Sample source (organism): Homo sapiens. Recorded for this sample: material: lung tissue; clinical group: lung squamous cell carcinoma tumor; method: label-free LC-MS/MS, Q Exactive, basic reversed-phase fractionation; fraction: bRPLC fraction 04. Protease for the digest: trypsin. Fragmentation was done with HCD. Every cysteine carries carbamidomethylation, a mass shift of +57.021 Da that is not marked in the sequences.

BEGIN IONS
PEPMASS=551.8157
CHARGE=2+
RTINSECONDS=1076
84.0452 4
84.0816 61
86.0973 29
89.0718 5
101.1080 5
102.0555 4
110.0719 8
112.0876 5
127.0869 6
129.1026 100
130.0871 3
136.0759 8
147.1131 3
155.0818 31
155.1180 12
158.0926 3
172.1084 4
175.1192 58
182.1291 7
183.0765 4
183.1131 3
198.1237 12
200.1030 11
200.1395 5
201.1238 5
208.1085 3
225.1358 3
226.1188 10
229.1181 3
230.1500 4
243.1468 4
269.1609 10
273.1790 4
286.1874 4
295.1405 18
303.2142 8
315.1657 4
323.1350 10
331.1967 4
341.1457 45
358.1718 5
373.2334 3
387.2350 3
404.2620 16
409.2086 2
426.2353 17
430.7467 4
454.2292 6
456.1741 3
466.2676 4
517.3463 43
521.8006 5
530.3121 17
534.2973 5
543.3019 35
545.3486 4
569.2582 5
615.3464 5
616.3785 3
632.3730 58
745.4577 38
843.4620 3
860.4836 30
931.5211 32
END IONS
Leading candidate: [Carbamyl]-KADIDLTKR (secure)
PTMs: carbamylation on the N-terminus
Elemental formula: C46H83N15O16
Explained intensity: 62%
Bond coverage: 8 of 8
Neutral mass: 1101.617 Da
Interpreted peaks: 84.0816: imm. K-NH3; 86.0973: imm. L/I; 101.1080: imm. K; 112.0876: imm. R-NH3; 158.0926: y(1)-NH3; 172.1084: b(1); 175.1192: y(1); 201.1238: int DI-CO; 225.1358: b(2)-H2O; 226.1188: b(2)-NH3; 229.1181: int DI; 230.1500: int TK; 243.1468: b(2); 286.1874: y(2)-NH3; 303.2142: y(2); 341.1457: b(3)-NH3; 358.1718: b(3); 373.2334: y(6)++; 387.2350: y(3)-NH3; 404.2620: y(3); 430.7467: y(7)++; 454.2292: b(4)-NH3; 466.2676: y(8)++; 517.3463: y(4); 543.3019: precursor-NH3++; 569.2582: b(5)-NH3; 615.3464: y(5)-NH3; 632.3730: y(5); 745.4577: y(6); 843.4620: y(7)-NH3; 860.4836: y(7); 931.5211: y(8)